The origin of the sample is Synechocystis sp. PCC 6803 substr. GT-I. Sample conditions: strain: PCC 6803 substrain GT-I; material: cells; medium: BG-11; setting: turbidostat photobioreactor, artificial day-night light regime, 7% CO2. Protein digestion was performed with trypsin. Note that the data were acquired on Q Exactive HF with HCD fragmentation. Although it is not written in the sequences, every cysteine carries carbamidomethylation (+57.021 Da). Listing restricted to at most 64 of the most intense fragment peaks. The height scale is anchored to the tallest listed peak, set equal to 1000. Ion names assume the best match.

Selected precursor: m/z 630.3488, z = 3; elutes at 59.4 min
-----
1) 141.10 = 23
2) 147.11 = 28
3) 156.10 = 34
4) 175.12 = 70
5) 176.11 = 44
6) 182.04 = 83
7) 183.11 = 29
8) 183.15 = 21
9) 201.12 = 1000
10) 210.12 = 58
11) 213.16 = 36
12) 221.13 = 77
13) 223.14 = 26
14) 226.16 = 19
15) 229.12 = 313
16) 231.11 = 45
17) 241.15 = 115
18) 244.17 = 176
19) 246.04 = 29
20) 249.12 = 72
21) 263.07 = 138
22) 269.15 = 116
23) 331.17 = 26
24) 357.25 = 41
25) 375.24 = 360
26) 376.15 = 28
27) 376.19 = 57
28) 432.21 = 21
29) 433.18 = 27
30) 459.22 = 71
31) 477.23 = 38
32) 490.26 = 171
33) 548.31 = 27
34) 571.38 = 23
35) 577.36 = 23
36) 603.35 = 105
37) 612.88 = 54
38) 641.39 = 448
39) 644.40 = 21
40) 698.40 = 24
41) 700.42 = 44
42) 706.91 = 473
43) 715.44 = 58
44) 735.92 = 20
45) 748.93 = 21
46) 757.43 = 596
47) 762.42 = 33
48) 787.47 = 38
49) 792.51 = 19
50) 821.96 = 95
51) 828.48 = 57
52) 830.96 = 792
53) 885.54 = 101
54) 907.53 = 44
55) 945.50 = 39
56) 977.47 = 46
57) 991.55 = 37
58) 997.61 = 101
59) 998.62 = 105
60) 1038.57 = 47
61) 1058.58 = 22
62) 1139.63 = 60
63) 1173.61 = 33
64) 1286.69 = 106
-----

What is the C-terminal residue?
Residue: arginine (R).

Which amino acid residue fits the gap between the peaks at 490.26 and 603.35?
Subtraction gives 113.09, which matches the residue mass of leucine or isoleucine (L/I) (113.08).

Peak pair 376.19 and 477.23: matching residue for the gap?
The step is 101.04; threonine (T) has residue mass 101.05 and matches it.

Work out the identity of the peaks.
175.12,y(1)
201.12,a(2)
221.13,int(FT-28)
229.12,b(2)
231.11,int(FT-18)
249.12,int(FT)
375.24,y(3)
376.19,b(3)
459.22,b(4)-18
477.23,b(4)
490.26,y(4)
577.36,y(10)^2
603.35,y(5)
612.88,y(11)^2
641.39,y(12)^2
698.40,y(13)-17^2
706.91,y(13)^2
757.43,y(14)^2
787.47,y(7)
821.96,y(15)-18^2
830.96,y(15)^2
997.61,y(9)
998.62,y(9)+i
1173.61,b(11)
1286.69,b(12)

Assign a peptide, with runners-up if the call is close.
DIFTMGARPIAILN[Deamidated]SLR [high, 99%]

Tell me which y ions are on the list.
y1, y3, y4, y5, y7, y9, y10, y11, y12, y13, y14 and y15.

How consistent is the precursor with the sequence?
Since the calculated m/z is 630.3486, the error works out to +0.3 ppm.